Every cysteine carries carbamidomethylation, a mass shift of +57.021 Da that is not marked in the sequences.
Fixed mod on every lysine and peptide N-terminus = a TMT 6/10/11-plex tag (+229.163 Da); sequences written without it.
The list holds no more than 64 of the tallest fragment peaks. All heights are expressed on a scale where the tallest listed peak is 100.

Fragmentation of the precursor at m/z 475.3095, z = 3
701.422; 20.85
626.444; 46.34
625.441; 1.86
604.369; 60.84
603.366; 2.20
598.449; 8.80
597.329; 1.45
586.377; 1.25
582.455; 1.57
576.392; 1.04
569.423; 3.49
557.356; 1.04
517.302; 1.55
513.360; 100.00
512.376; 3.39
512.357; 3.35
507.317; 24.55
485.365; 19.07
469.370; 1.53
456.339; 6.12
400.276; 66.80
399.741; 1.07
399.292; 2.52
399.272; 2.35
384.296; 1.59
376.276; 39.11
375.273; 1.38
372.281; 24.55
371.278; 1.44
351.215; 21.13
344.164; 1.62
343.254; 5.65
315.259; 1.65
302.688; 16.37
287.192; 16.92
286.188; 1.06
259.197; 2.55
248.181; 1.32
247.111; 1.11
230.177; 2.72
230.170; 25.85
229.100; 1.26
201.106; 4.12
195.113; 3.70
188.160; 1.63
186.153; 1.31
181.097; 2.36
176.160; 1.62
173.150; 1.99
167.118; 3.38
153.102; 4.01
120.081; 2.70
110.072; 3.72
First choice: GLLLPPPMK
How sure: near certain
Monoisotopic mass: 1422.9038 Da; Share of listed intensity explained: 87%; Bonds covered: 8 of 8; Protein's organism: Homo sapiens; Neutral mass: 1422.907 Da
What each peak is: 376.276 = y1 | 507.317 = y2 | 604.369 = y3 | 302.688 = y3^2+ | 701.422 = y4 | 351.215 = y4^2+ | 399.741 = y5^2+ | 287.192 = b1 | 400.276 = b2 | 513.360 = b3 | 626.444 = b4 | 259.197 = a1 | 372.281 = a2 | 485.365 = a3 | 598.449 = a4 | 167.118 = int PP-CO | 195.113 = int PP | 201.106 = int PM-CO | 229.100 = int PM | 230.170 = tag ion

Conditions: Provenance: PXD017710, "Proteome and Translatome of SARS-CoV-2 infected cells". This sample is of Homo sapiens origin. Conditions of this sample: run type: fraction series; material: cells; fraction: 8. Digestion was done with trypsin. How were the spectra acquired? On Q Exactive HF, using HCD.